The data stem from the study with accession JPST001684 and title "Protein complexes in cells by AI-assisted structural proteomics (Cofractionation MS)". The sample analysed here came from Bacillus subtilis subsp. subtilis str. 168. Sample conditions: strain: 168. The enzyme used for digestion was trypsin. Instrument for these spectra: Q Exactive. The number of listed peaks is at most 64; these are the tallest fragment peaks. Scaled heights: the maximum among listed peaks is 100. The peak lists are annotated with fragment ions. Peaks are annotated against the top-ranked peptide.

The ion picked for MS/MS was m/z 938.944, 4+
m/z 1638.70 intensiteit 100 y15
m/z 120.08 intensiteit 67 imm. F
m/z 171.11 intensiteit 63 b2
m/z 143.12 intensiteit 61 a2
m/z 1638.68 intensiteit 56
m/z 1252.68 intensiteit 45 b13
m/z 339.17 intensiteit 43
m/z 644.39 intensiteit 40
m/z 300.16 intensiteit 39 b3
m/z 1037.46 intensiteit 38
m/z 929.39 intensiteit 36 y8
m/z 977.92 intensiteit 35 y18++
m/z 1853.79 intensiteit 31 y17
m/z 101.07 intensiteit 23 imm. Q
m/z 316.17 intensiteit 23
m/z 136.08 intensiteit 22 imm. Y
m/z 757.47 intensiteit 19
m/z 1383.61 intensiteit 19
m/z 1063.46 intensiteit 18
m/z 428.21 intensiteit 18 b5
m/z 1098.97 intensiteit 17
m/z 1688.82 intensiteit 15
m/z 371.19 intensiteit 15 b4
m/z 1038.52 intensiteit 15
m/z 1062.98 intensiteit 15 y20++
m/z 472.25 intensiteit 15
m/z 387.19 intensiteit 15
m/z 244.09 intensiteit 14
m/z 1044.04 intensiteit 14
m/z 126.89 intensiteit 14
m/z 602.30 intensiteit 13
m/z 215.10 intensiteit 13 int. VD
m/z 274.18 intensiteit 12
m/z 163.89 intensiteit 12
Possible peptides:
1. AVEAGVDIIDVAVSSMAGLTSQPSASGFYHAMEGNDR (90%)
Modified residues: none
Bond coverage: 10 of 36
Source protein: Pyruvate carboxylase (pyc, Q9KWU4)
Position in protein: 756-792
Taxon: Bacillus subtilis
Precursor neutral mass: 3751.747 Da
Order taken from the database: A1-V2, V6-V13, S14-A17, G18-L19, S21-Q22, P23-Y29, H30-R37